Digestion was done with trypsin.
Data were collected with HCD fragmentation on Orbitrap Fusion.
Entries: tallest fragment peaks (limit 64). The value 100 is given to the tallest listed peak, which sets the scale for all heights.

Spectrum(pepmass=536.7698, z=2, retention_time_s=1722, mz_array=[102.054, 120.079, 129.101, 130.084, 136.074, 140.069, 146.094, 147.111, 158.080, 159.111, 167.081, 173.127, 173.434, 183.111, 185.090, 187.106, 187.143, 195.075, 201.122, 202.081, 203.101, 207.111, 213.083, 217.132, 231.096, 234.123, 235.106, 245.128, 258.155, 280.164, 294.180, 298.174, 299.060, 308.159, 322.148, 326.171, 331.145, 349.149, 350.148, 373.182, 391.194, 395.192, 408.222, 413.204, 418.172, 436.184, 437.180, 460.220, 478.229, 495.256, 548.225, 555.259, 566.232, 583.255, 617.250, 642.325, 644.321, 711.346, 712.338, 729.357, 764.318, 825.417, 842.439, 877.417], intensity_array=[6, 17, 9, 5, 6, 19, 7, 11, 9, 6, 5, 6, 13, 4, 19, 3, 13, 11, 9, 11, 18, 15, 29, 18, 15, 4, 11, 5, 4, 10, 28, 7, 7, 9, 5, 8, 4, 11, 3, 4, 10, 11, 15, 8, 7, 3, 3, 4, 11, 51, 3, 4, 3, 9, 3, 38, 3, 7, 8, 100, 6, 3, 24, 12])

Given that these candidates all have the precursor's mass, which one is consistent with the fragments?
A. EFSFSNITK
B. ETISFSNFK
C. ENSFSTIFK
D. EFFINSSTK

Answer: B (ETISFSNFK). Matched b and y ions by option: 1 for A, 8 for B, 3 for C and 1 for D.

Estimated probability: 99%
Fragment assignments:
102.054 → a1
120.079 → imm(F)
129.101 → y1-H2O
130.084 → y1-NH3
147.111 → y1
173.127 → int. IS-CO
183.111 → int. IS-H2O
201.122 → int. IS
202.081 → int. SN
203.101 → a2
207.111 → int. SF-CO
231.096 → b2
235.106 → int. SF
294.180 → y2
326.171 → b3-H2O
349.149 → int. FSN
391.194 → y3-NH3
408.222 → y3
413.204 → b4-H2O
436.184 → int. SFSN
478.229 → y4-NH3
495.256 → y4
642.325 → y5
711.346 → y6-H2O
712.338 → y6-NH3
729.357 → y6
825.417 → y7-NH3
842.439 → y7